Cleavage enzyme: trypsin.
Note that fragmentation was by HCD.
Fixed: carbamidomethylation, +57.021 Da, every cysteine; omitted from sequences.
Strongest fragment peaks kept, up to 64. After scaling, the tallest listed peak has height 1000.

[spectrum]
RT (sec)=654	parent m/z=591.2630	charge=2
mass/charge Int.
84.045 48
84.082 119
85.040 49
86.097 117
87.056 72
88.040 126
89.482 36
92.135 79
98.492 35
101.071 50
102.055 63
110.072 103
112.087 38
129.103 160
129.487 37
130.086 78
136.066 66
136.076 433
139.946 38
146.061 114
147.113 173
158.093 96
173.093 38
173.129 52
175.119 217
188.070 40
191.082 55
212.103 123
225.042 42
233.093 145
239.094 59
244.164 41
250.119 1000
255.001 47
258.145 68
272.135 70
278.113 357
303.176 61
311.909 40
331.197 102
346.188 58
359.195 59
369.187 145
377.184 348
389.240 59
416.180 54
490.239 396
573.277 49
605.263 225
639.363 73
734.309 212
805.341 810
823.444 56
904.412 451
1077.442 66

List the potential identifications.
{"NYVAEDGSGNR": "very high"}

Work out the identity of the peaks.
84.045	immonium E-H2O
87.056	a1
88.040	immonium D
102.055	immonium E
112.087	immonium R-NH3
136.076	immonium Y
158.093	y1-NH3
175.119	y1
250.119	a2
272.135	y2-NH3
278.113	b2
346.188	y3
377.184	b3
490.239	y5
605.263	y6
734.309	y7
805.341	y8
904.412	y9

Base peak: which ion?
m/z: 250.119 | Ion: a2 | Description: the first 2 residues (NY), charge 1+, minus CO

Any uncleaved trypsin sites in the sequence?
It has none.

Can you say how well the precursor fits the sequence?
Since the calculated m/z is 591.2627, the error works out to +0.5 ppm.

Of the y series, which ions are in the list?
y1, y3, y5, y6, y7, y8 and y9.